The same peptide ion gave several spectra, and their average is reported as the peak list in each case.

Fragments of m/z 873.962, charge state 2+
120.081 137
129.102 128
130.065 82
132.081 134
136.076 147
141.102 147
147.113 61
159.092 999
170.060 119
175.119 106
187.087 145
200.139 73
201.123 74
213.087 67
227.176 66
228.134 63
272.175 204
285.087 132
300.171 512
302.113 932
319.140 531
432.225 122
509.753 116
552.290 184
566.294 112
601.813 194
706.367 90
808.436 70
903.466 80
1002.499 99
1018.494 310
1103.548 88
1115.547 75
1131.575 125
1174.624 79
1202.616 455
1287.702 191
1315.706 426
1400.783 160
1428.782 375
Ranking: {"VGIADRYQDLAILWN": 0.90}
Molecular formula: C80H123N21O23; Calculated monoisotopic mass: 1745.9101 Da; Backbone bonds with an ion: 6 of 14; Stretches of unproven order: V1-Q8, W14-N15
Peak assignments: Imm-W = 159.092, y2-NH3 = 302.113, y2 = 319.140, LW internal = 300.171, b11 = 1202.616, b12 = 1315.706, b13 = 1428.782, b9 = 1018.494, LW-CO internal = 272.175, b11^2 = 601.813, a12 = 1287.702, a13 = 1400.783, Imm-Y = 136.076, a2 = 129.102, b10 = 1131.575, y3 = 432.225, b9^2 = 509.753, b10^2 = 566.294, b8 = 903.466, a11 = 1174.624, IL internal = 227.176

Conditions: The sample comes from Escherichia coli. Peptides were fragmented with HCD.